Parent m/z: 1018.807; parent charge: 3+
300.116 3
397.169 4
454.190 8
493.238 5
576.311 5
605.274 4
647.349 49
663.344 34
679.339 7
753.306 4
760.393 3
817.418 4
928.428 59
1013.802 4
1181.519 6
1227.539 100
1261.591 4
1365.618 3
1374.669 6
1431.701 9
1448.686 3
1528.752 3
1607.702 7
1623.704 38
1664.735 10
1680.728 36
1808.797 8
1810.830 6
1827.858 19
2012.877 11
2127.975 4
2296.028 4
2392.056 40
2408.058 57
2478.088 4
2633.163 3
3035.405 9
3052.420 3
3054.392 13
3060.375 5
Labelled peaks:
- int. P[Oxidation]GE, 300.116
- int. PP[Oxidation]GE, 397.169
- int. PPGAP[Oxidation]G, 493.238
- b7, 576.311
- y13-18^2+, 605.274
- b8, 647.349
- b9, 760.393
- b10, 817.418
- y10, 928.428
- y13, 1227.539
- y29^2+, 1365.618
- b15, 1374.669
- b16, 1431.701
- b17, 1528.752
- y17, 1623.704
- y18, 1680.728
- y19, 1808.797
- b20-17, 1810.830
- b20, 1827.858
- y21, 2012.877
- y25, 2408.058
- y28, 2633.163
- precursor, 3054.392
Leading candidate: GLPGPPGAP[Oxidation]GPQGFQGPP[Oxidation]GEP[Oxidation]GEP[Oxidation]GGSGPMGPR
Assignment confidence: 0.25
Alternative assignments: none of these, 0.75

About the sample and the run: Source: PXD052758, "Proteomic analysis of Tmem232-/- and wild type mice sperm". The sample was sourced from Mus musculus. Sample conditions: material: sperm from caudal epididymis; time: 8 weeks old; multiplexed genotypes: Tmem232 knockout and wild type. The protein sample was treated with trypsin for digestion. The peptides were measured on timsTOF Pro. Multiply charged fragments may be listed at their singly charged m/z, since the data were charge-deconvoluted.